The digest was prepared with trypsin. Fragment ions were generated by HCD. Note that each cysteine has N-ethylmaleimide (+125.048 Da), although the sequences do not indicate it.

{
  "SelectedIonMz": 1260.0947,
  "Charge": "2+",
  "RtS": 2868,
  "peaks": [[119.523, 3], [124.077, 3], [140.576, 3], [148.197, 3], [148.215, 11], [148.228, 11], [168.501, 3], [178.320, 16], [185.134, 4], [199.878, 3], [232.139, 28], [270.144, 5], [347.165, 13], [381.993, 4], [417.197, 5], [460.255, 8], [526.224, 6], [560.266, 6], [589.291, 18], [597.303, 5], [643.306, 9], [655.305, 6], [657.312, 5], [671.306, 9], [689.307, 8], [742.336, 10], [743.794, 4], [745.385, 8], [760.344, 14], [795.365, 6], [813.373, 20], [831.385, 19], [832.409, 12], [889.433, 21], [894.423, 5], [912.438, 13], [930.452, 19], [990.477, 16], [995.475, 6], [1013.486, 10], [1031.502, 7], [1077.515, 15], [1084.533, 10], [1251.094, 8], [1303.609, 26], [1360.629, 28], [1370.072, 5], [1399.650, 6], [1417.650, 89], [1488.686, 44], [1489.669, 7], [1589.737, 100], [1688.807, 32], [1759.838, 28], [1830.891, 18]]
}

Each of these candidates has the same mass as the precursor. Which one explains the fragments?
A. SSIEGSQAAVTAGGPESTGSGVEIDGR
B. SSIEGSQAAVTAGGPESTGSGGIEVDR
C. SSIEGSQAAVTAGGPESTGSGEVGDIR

(A)
The number of matched b and y ions is 24 for A, 20 for B and 21 for C.

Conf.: confident
Peak assignments: {"y(2)": 232.139, "b(3)-H2O": 270.144, "y(3)": 347.165, "b(4)": 417.197, "y(4)": 460.255, "y(5)": 589.291, "y(13)-H2O++": 643.306, "b(7)-H2O": 671.306, "b(7)": 689.307, "b(8)-H2O": 742.336, "y(7)": 745.385, "b(8)": 760.344, "y(17)++": 795.365, "b(9)-H2O": 813.373, "b(9)": 831.385, "y(8)": 832.409, "y(9)": 889.433, "b(10)-H2O": 912.438, "b(10)": 930.452, "y(10)": 990.477, "b(11)-H2O": 1013.486, "b(11)": 1031.502, "y(11)": 1077.515, "b(12)-H2O": 1084.533, "prec-H2O++": 1251.094, "y(13)": 1303.609, "y(14)": 1360.629, "y(15)-H2O": 1399.650, "y(15)": 1417.650, "y(16)": 1488.686, "y(17)": 1589.737, "y(18)": 1688.807, "y(19)": 1759.838, "y(20)": 1830.891}